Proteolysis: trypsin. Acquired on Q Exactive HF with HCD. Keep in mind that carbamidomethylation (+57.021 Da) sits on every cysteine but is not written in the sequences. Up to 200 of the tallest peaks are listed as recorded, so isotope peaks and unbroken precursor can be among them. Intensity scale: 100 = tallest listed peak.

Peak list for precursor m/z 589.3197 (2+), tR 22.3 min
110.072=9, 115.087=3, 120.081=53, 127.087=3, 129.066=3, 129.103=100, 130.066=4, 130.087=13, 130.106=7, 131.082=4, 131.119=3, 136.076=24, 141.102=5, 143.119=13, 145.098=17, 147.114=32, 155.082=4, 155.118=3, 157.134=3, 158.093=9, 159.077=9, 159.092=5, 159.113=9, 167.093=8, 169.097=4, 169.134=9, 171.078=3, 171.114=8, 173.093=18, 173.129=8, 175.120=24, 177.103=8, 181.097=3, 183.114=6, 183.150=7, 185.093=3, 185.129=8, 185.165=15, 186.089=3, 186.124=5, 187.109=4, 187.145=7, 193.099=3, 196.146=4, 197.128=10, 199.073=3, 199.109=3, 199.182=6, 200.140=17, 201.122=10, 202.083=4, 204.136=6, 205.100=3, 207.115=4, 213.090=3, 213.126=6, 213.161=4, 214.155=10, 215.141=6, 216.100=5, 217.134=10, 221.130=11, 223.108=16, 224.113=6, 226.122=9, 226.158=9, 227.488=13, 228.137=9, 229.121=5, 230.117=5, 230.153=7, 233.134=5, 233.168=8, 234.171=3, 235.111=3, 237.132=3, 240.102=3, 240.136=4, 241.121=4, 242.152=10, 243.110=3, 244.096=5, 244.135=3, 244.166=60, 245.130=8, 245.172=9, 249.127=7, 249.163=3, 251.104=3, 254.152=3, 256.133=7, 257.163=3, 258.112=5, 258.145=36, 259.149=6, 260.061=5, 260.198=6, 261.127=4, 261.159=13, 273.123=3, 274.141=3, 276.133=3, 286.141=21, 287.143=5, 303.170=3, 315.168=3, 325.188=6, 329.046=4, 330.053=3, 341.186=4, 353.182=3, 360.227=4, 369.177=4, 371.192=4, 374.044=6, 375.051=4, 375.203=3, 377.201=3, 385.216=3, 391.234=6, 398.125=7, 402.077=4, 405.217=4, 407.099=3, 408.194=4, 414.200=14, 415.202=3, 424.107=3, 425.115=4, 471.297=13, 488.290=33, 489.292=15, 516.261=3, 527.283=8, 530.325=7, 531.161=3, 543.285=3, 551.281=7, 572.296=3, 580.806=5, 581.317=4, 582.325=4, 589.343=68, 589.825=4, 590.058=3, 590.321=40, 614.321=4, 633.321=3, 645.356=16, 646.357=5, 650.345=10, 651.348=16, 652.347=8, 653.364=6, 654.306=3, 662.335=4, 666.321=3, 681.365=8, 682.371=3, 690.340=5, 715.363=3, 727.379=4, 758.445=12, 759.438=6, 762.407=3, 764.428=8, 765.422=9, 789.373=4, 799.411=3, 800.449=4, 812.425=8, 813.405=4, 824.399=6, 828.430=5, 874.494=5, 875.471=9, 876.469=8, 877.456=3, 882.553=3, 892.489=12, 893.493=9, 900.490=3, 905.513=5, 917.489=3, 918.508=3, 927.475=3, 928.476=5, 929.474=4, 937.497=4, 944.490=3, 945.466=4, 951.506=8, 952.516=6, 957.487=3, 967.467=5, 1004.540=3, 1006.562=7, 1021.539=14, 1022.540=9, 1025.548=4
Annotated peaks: 147.114 y1; 244.166 y2; 391.234 y3; 488.290 y4; 651.348 y5; 764.428 y6; 892.489 y7; 1021.539 y8; 286.141 b2; 414.200 b3; 527.283 b4; 690.340 b5; 130.087 y1-NH3; 875.471 y7-NH3; 129.103 a1; 258.145 a2; 580.806 precursor-NH3²⁺; 214.155 int QL-CO; 217.134 int PF-CO; 242.152 int QL; 245.130 int PF; 353.182 int EQL-H2O; 371.192 int EQL; 405.217 int QLY; 408.194 int YPF; 120.081 imm(F); 136.076 imm(Y); 130.106 a1+i; 245.172 y2+i; 259.149 a2+i; 287.143 b2+i; 415.202 b3+i; 489.292 y4+i; 652.347 y5+i; 876.469 y7-NH3+i; 893.493 y7+i; 1022.540 y8+i
Top candidate: [Carbamyl]-IEQLYPFPK (highly likely)
Chemical formula: C57H84N12O15 | Monoisotopic mass: 1176.6179 Da | Explained intensity: 37% | Cleavages seen: 8 of 8 | Residues the ladder does not order: none